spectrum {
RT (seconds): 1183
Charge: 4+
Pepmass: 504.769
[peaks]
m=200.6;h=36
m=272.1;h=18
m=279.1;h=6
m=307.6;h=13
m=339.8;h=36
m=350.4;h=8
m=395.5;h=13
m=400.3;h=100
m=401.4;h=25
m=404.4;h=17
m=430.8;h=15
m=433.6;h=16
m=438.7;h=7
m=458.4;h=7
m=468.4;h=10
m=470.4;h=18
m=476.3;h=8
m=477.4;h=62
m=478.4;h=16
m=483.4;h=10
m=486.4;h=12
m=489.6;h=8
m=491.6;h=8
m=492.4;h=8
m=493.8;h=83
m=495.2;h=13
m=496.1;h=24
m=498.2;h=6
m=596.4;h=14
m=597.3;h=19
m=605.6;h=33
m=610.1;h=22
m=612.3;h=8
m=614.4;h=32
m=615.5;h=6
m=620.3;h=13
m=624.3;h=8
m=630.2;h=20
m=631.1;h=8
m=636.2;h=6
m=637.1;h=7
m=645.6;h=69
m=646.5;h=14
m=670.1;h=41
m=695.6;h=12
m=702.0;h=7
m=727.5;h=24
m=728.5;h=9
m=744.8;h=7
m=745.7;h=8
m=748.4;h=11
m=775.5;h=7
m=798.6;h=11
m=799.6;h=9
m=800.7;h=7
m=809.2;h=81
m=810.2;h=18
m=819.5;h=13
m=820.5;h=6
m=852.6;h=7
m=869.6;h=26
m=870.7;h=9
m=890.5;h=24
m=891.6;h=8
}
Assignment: [Carbamidomethyl]-AVRETLAAKPDEYDPRK
Posterior probability: 75%
Could also be: AVRE[Carbamidomethyl]TLAAKPDEYDPRK (confidence 10%)
The fragments leave the site open.
Source protein: Probable fructose-bisphosphate aldolase (fbaA, P13243)
Protein positions: 243-259
Organism: Bacillus subtilis
Neutral mass: 2015.047 Da
Peak labels (top candidate):
  400.3 y3
  339.8 y5 2+
  610.1 y10 2+
  645.6 y11 2+
  430.8 y11 3+
  702.0 y12 2+
  630.2 y16 3+
  614.4 b5
  727.5 b6
  798.6 b7
  869.6 b8
  605.6 b11 2+
  670.1 b12 2+
  809.2 b14 2+
  852.6 b8-NH3
  596.4 b5-H2O or b11-H2O 2+
  597.3 y15 3+ or b5-NH3
  624.3 b16 3+ or y16-H2O 3+
  401.4 y3 isotope
  615.5 b5 isotope
  728.5 b6 isotope
  870.7 b8 isotope

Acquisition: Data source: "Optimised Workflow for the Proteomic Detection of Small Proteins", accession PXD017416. The specimen is from Bacillus subtilis subsp. subtilis str. 168. The sample: strain: 168 trp+; material: cells (intracellular proteins); extract: Lys-C digest; method: LTQ Orbitrap Elite, CID. Peptides were fragmented with CID. Fragment m/z values are accurate only to about 0.5.